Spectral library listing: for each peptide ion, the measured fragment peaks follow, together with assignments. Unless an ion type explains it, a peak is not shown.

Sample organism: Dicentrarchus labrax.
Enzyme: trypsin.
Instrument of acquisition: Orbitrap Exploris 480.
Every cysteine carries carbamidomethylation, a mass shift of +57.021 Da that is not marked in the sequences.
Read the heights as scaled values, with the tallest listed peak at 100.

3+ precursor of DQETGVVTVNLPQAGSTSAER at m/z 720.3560
159.0760 4 int. TG
173.1284 6 int. VT-CO
175.1188 11 y1+
183.1120 4 int. VT-H2O
198.1231 4 int. PQ-CO
200.1392 8 int. NL-CO
201.1230 8 int. VT
214.1180 6 int. VN
226.1184 17 int. PQ
227.0663 6 b2-NH3+
228.1340 4 int. NL
244.0925 18 b2+
258.1093 14 int. QE
297.1554 6 int. PQA
315.1662 10 int. TVN
373.1325 7 b3+
428.2498 4 int. TVNL
444.7122 3 y9-H2O++
462.2300 3 y4+
493.7303 7 y10-NH3++
502.2433 35 y10++
531.1998 3 b5+
558.7838 4 y11++
563.2780 5 y5+
612.2612 4 b6-H2O+
613.2451 4 b6-NH3+
630.2720 10 b6+
650.3091 6 y6+
707.3314 27 y7+
711.3259 3 b7-H2O+
729.3406 7 b7+
778.3685 31 y8+
812.3757 10 b8-H2O+
830.3870 6 b8+
889.4013 3 y9-NH3+
906.4263 14 y9+
911.4501 6 b9-H2O+
986.4608 5 y10-NH3+
1003.4791 100 y10+
1043.4998 3 b10+
1116.5634 5 y11+
1156.5829 4 b11+
1230.6085 11 y12+
Match probability: 99%

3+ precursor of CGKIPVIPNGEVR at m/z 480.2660
175.1192 39 y1+
274.1869 13 y2+
278.6509 10 b5++
327.6675 10 y6-NH3++
336.1775 40 y6++
459.2394 20 b4+
460.2496 15 y4+
574.2924 25 y5+
655.3585 53 b6+
671.3478 100 y6+
Match probability: 99%

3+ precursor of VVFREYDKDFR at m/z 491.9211
120.0807 34 imm(F)
136.0756 53 imm(Y)
171.1492 66 a2+
175.1191 30 y1+
199.1441 11 b2+
322.1874 100 y2+
437.2122 13 y3+
565.3123 15 y4+
629.7996 9 y9-NH3++
638.3091 84 y9++
680.3322 9 y5+
687.8439 64 y10++
954.4326 31 y7-H2O+
Match probability: 99%

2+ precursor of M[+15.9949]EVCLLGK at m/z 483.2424
129.1024 100 y1-H2O+
130.0865 33 y1-NH3+
133.0428 11 imm(C(cam))
147.1130 48 y1+
186.1243 15 y2-H2O+
204.1345 84 y2+
249.0907 28 a2+
277.0867 21 b2+
312.1567 8 b3-CH4SO+
317.2188 39 y3+
376.1567 11 b3+
430.3045 14 y4+
451.2448 58 parent-CH4SO++
585.2693 11 b5-CH4SO+
590.3333 50 y5+
689.4031 44 y6+
800.4412 14 y7-H2O+
818.4467 18 y7+
Match probability: 99%

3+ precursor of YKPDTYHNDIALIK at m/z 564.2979
129.1022 100 y1-H2O+
130.0865 8 y1-NH3+
136.0757 15 imm(Y)
147.1128 15 y1+
260.1968 8 y2+
275.1389 4 b2-NH3+
292.1656 6 b2+
296.1230 1 int. PDT-H2O
314.1349 4 int. PDT
373.2834 2 y3+
444.3180 2 y4+
462.2688 3 y8++
467.2433 1 y12+++
477.1979 1 int. PDTY
543.8022 2 y9++
557.4080 2 y5+
594.3265 4 y10++
614.2534 2 int. PDTYH
651.8392 3 y11++
659.8057 1 b11++
672.4310 1 y6+
691.3602 2 y12-H2O++
691.8572 2 y12-NH3++
700.3646 24 y12++
728.2974 1 int. PDTYHN
786.4728 5 y7+
923.5353 6 y8+
1086.6017 2 y9+
1187.6498 1 y10+
Match probability: 99%